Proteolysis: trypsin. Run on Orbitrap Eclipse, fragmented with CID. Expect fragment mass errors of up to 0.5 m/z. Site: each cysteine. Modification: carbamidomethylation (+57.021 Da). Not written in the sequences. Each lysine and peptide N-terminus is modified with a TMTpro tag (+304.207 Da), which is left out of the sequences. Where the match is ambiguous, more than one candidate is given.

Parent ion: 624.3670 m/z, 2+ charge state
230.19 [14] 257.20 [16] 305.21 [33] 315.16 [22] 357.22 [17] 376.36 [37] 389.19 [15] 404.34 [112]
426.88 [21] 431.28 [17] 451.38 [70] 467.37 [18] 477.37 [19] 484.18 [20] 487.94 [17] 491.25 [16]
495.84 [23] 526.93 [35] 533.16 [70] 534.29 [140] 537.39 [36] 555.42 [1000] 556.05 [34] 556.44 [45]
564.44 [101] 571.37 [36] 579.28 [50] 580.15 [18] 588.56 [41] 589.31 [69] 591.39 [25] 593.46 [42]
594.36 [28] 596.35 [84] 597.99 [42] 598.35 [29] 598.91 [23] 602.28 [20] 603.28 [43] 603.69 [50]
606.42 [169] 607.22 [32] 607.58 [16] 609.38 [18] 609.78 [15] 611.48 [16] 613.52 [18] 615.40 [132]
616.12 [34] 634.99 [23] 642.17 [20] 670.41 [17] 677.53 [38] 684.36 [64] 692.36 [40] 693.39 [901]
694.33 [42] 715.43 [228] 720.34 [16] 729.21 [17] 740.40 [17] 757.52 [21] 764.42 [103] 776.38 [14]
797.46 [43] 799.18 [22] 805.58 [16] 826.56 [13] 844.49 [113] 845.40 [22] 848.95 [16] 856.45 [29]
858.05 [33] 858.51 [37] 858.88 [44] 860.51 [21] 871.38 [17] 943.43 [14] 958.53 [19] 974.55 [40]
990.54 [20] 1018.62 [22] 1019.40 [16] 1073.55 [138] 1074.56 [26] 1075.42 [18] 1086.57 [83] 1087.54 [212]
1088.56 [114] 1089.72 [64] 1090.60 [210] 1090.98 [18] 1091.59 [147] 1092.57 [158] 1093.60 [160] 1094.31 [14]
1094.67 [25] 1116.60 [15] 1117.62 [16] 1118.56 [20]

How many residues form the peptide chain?
9 residues in total.

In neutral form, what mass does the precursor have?
The calculation (m/z − 1.00728) × 2 returns 1246.719 Da.

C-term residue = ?
R, that is, arginine.

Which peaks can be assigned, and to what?
  555.42 y5
  757.52 y7
  844.49 y8
  404.34 b1
  693.39 b4
  764.42 b5
  974.55 b7
  1073.55 b8
  537.39 y5-H2O
  376.36 a1
  615.40 parent-H2O²⁺
  694.33 b4 iso1
  845.40 y8 iso1
  1074.56 b8 iso1

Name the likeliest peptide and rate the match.
1) VSSDAPLVR	99%

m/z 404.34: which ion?
That peak, m/z 404.34, is b1: the first residue (V), charge 1+.

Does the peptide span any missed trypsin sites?
Missed sites: 0.